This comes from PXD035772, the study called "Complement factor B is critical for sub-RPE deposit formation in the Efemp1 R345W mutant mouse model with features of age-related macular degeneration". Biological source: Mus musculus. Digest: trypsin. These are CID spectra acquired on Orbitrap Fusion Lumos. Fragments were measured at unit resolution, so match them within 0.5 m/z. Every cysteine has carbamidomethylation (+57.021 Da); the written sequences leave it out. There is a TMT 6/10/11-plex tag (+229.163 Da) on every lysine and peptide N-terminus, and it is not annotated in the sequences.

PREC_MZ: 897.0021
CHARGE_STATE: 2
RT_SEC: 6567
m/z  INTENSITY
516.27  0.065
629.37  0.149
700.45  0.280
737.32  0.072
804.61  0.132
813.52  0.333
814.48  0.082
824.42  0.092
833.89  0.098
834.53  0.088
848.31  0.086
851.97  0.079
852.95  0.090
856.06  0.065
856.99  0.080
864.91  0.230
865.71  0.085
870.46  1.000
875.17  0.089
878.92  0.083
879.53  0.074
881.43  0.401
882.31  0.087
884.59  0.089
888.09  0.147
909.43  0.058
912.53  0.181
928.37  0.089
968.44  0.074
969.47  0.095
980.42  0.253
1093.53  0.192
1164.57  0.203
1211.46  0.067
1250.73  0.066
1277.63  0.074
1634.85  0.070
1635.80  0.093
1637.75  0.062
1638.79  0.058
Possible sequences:
#1 GQTLALVGSSGCGK | very high
PTMs: only the fixed ones | Molecular formula: C70[13C]8H135N19[15N]2O24S | Monoisotopic mass: 1791.9919 Da | Precursor error: -1.2 ppm | Explained intensity: 49% | Bonds covered: 7 of 13
Marked peaks:
737.32	y5
824.42	y6
881.43	y7
980.42	y8
1093.53	y9
1164.57	y10
1277.63	y11
516.27	b3
629.37	b4
700.45	b5
813.52	b6
912.53	b7
969.47	b8
884.59	a7
888.09	parent-18^2
814.48	b6+i
882.31	y7+i